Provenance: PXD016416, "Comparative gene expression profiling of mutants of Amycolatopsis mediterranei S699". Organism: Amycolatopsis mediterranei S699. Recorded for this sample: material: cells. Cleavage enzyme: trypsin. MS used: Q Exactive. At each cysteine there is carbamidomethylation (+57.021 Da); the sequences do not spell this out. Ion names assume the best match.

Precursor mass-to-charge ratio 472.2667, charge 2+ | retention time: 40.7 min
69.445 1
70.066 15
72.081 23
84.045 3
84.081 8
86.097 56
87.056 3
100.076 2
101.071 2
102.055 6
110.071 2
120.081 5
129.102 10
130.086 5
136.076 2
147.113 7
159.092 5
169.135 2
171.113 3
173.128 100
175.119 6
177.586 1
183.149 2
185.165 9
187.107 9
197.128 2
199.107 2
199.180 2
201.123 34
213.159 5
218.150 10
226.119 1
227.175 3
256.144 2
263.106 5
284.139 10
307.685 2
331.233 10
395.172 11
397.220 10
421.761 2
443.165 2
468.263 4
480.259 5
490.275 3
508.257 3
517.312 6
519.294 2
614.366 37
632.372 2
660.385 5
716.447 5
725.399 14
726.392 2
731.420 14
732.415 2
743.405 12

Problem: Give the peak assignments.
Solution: 147.113 (y1 +K) | 218.150 (y2 +A) | 331.233 (y3 +L) | 517.312 (y4 +W) | 614.366 (y5 +P) | 307.685 (y5++) | 743.405 (y6 +E) | 201.123 (b2 +SL) | 129.102 (y1-H2O) | 130.086 (y1-NH3) | 725.399 (y6-H2O) | 173.128 (a2) | 256.144 (internal-PW-CO) | 284.139 (internal-PW) | 397.220 (internal-PWL) | 468.263 (internal-PWLA) | 70.066 (immonium P) | 84.045 (immonium E-H2O) | 84.081 (immonium K-NH3) | 86.097 (immonium L/I) | 102.055 (immonium E) | 159.092 (immonium W)

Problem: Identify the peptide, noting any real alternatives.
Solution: SLEPWLAK 0.99

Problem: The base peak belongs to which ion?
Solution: That's a2 at m/z 173.128, in other words the first 2 residues (SL), charge 1+, minus CO.

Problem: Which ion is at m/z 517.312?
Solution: m/z 517.312 is labelled y4, which refers to the last 4 residues (WLAK), charge 1+.

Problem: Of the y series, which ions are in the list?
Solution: y1, y2, y3, y4, y5 and y6.